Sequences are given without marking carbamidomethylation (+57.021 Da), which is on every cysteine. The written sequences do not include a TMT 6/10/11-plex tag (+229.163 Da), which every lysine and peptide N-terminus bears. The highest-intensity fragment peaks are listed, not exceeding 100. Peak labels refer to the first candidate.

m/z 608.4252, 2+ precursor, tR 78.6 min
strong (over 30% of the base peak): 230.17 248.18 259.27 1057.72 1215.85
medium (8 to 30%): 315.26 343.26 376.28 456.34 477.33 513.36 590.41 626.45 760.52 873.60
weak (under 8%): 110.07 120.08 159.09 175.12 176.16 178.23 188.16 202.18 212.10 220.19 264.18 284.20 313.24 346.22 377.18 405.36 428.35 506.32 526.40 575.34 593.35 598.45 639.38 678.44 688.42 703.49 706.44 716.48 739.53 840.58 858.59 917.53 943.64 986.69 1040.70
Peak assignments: y1 +K = 376.28, y2 +T = 477.33, y3 +L = 590.41, y4 +I = 703.49, y5 +G = 760.52, y6 +I = 873.60, b1 +L = 343.26, b2 +I = 456.34, b3 +G = 513.36, b4 +I = 626.45, b5 +L = 739.53, b6 +T = 840.58, a1 = 315.26, a2 = 428.35, a4 = 598.45, prec = 1215.85, int. IGI = 284.20, tag ion = 230.17
Peptide: LIGILTK
Match probability: 99%
Other contenders: none close
Chemical formula: C52[13C]8H108N10[15N]2O13; Mass error: -0.8 ppm; Intensity explained: 49%; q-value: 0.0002; From protein: Acetoin utilization protein AcuB (acuB, P39066); Residues: 114-120; Residues the ladder does not order: none

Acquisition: The sample is from Bacillus subtilis PY79. Experimental condition: strain: PY79; material: mature spores; extract: high pH reversed-phase peptide fraction; fraction: 8. Protein digestion was performed with trypsin. Instrument used: Orbitrap Fusion.